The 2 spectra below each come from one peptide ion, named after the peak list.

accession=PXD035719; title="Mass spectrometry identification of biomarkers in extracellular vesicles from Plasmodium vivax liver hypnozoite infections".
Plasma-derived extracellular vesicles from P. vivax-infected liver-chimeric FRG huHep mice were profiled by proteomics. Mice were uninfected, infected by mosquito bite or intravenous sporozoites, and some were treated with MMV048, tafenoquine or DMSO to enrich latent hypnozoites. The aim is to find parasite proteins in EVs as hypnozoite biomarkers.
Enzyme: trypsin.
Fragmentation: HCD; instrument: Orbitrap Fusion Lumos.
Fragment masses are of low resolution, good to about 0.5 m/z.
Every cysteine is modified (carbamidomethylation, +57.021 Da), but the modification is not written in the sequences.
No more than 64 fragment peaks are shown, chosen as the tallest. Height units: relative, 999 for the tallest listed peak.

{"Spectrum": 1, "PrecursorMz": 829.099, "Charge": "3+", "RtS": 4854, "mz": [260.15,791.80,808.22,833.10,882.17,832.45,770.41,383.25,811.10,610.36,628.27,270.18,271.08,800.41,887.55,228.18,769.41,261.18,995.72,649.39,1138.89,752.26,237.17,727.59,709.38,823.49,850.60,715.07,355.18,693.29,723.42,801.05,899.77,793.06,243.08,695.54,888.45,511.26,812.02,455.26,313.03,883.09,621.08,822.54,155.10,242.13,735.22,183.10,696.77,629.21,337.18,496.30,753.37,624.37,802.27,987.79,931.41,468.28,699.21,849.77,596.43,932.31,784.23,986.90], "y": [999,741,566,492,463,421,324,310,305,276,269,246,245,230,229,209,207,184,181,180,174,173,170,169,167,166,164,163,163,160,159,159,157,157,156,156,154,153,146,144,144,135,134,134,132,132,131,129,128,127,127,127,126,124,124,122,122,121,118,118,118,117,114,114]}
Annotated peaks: 649.39: y11^2, 699.21: y12^2, 727.59: y13^2, 784.23: y14^2, 832.45: y15^2, 882.17: y16^2, 931.41: y17^2, 995.72: y18^2, 791.80: y22^3, 383.25: b4, 496.30: b5, 624.37: b6, 723.42: b7, 822.54: b8, 833.10: b17^2, 183.10: a2, 468.28: y7^2 or a5
Best hit: LPGDIQVVPIGVGPHANM[Oxidation]QELER, probability 99%

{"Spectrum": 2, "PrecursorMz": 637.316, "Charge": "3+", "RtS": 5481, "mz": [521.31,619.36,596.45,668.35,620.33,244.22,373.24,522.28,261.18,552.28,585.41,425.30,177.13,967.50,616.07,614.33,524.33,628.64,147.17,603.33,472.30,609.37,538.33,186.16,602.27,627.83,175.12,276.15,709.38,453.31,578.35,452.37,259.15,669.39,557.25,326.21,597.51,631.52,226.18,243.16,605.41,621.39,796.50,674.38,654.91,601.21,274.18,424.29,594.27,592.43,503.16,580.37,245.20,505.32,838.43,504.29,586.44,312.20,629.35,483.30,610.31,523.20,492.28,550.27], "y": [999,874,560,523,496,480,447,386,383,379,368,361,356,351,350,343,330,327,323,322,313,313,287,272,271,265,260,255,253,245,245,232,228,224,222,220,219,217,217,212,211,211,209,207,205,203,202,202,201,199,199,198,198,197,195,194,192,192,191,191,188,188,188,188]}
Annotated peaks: 147.17: y1, 261.18: y2, 424.29: y3, 521.31: y4, 668.35: y5, 796.50: y6, 472.30: y7^2, 601.21: y9^2, 483.30: b5, 596.45: b6, 709.38: b7, 838.43: b8, 967.50: b9, 243.16: y2-H2O, 592.43: y9-H2O^2, 578.35: b6-H2O, 631.52: prec-H2O^3, 522.28: y4 isotope, 597.51: b6 isotope, 669.39: y5 isotope
Best hit: SPNSPIIEEFQFPYNK, probability 99%